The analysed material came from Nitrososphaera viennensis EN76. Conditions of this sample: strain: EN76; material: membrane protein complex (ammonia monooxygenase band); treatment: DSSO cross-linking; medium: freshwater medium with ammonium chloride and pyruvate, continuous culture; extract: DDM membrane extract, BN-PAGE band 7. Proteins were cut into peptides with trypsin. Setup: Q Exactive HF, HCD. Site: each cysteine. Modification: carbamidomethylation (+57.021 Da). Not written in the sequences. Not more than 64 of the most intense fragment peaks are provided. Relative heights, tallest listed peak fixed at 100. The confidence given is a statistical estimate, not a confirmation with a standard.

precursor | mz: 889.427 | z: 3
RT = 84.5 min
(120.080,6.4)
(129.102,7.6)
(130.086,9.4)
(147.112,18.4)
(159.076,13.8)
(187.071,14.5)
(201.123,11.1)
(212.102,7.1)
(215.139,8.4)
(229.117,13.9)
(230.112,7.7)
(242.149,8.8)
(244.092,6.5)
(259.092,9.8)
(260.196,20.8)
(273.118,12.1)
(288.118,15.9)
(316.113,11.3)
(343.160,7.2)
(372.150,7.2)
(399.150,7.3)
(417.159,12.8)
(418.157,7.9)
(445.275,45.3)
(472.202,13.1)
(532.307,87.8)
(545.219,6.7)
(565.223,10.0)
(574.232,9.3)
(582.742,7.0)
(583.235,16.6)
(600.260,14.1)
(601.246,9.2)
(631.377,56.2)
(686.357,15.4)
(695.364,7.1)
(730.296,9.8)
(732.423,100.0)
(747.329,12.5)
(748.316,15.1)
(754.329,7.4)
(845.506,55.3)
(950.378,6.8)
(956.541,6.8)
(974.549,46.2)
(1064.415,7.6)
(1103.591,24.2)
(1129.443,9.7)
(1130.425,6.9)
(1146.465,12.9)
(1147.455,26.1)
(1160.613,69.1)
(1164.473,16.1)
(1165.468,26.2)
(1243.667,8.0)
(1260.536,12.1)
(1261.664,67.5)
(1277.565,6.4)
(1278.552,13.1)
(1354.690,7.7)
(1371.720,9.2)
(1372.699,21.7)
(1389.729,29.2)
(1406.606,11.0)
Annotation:
147.112	y(1)
260.196	y(2)
445.275	y(4)
532.307	y(5)
631.377	y(6)
732.423	y(7)
845.506	y(8)
974.549	y(9)
1103.591	y(10)
1160.613	y(11)
1261.664	y(12)
1389.729	y(13)
695.364	y(13)++
229.117	b(2)
343.160	b(3)
472.202	b(4)
600.260	b(5)
747.329	b(6)
1164.473	b(10)
1277.565	b(11)
129.102	y(1)-H2O
130.086	y(1)-NH3
956.541	y(9)-H2O
1372.699	y(13)-NH3
686.357	y(13)-H2O++
583.235	b(5)-NH3
730.296	b(6)-NH3
1146.465	b(10)-H2O
1147.455	b(10)-NH3
1260.536	b(11)-NH3
201.123	a(2)
159.076	int TG
187.071	int GE
212.102	int QT-H2O
215.139	int TL
230.112	int QT
242.149	int LQ
244.092	int NE
259.092	int EE
273.118	int SGQ
288.118	int TGE
316.113	int GEE
372.150	int NEQ
417.159	int TGEE
418.157	int SDNT
120.080	immonium F
Best match: IDNEQFSDNTLQTGEELTVSGQLK
Probability: 99%
Mods: none
Molecular formula: C112H180N30O45
Calculated mass: 2665.2719 Da
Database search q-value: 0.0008
From protein: Ammonia monooxygenase subunit B (amoB, A0A060HVN7)
Residues: 44-67
Organism: Nitrososphaera viennensis
Order not fixed by the main ion series: I1-D2, S7-T10, G21-Q22